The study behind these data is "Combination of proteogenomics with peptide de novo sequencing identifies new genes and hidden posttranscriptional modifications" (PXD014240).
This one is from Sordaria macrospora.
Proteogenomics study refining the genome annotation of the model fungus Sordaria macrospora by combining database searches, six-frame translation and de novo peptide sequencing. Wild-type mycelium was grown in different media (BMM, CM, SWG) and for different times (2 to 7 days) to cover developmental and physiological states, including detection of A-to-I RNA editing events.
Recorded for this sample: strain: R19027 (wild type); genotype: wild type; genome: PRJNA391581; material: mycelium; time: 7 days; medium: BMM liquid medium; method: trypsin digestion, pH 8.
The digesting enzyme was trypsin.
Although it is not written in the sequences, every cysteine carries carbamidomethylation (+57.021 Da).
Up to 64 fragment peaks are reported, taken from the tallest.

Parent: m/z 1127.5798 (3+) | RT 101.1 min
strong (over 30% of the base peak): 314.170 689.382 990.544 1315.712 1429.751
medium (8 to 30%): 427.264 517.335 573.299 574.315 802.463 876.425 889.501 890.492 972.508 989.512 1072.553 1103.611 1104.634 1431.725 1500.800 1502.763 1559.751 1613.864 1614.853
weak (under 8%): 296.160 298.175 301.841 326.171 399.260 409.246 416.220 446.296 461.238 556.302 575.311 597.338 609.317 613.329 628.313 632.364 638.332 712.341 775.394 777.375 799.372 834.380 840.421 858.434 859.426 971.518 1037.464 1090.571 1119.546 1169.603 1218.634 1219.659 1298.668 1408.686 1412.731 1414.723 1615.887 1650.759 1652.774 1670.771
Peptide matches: {"EALLFGGSTLTTTDCTVLANPDITSIGDASLVK": 0.99}
Modified residues: only the fixed ones; Chemical formula: C146H242N36O53S; Precursor mass error: +3.2 ppm; Backbone bonds with an ion: 18 of 32; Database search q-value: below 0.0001; Neutral mass: 3379.718 Da
Annotation:
446.296 → y4
517.335 → y5
632.364 → y6
689.382 → y7
802.463 → y8
889.501 → y9
990.544 → y10
1103.611 → y11
1218.634 → y12
1315.712 → y13
1429.751 → y14
1500.800 → y15
1613.864 → y16
314.170 → b3
574.315 → b5
775.394 → b8
989.512 → b10
1090.571 → b11
1298.668 → y13-NH3
1412.731 → y14-NH3
296.160 → b3-H2O
409.246 → b4-H2O
613.329 → b6-H2O
858.434 → b9-H2O
971.518 → b10-H2O
1072.553 → b11-H2O
1650.759 → b16-H2O
326.171 → int(PDI)